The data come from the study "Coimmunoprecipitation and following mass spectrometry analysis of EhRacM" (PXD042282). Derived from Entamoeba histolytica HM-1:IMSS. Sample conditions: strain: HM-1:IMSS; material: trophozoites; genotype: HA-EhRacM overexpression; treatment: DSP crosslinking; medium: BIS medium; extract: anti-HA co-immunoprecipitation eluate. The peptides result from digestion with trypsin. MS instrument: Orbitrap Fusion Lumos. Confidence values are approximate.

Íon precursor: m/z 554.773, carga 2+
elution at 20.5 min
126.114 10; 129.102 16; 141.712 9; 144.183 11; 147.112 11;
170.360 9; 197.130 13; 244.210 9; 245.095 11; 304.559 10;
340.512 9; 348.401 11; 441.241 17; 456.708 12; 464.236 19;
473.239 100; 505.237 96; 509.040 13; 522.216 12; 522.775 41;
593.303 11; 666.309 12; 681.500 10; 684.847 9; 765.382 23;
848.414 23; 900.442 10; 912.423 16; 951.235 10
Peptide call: VPM(ox)VKDM(ox)EK
Match confidence: very high
Backbone bonds with an ion: 5 of 8
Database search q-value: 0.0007
Precursor neutral mass: 1107.531 Da
Residues the ladder does not order: K5-E8
Fragment matches:
* 147.11 = y1
* 666.31 = y5
* 765.38 = y6
* 912.42 = y7
* 456.71 = y7 2+
* 505.24 = y8 2+
* 197.13 = b2
* 129.10 = y1-H2O
* 848.41 = y7-CH4SO
* 473.24 = y8-CH4SO 2+
* 522.78 = precursor-CH4SO 2+